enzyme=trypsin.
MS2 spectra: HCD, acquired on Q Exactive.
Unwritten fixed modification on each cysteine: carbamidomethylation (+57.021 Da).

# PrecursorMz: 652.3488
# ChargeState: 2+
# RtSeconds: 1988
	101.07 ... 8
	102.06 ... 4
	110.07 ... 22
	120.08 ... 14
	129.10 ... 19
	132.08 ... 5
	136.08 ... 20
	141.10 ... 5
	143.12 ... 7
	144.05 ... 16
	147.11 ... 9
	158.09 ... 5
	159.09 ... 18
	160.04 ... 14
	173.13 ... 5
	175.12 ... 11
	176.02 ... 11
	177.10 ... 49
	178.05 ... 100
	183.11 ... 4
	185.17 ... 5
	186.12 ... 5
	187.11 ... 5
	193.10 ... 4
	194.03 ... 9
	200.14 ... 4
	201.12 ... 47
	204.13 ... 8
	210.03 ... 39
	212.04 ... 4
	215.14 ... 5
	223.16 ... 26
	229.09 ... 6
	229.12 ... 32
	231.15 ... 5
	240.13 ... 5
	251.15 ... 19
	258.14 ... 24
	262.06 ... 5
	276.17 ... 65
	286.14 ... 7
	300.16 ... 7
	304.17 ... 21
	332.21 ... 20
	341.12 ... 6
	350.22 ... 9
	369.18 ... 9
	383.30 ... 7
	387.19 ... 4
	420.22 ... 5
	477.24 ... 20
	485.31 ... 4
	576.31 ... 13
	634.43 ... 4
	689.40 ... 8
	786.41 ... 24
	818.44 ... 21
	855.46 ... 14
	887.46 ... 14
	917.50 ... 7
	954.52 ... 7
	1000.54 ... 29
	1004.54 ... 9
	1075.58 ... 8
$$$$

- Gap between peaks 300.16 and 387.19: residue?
  Delta = 87.03; match: serine (S) (residue mass 87.03).

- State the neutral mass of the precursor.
  1302.683 Da; that is (m/z − 1.00728) times 2.

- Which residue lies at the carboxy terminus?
  That is arginine (R).

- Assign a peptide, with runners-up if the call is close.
  DIASVELVGGSTR
Confidence in the match: almost certain
Could also be: none close

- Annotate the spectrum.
  y1	175.12
y2	276.17
y4	420.22
y5	477.24
y6	576.31
y7	689.40
y8	818.44
y9	917.50
y10	1004.54
y11	1075.58
b2	229.12
b3	300.16
b4	387.19
y1-NH3	158.09
b4-H2O	369.18
a2	201.12
internal ASV-H2O	240.13
internal ASV	258.14
imm. E	102.06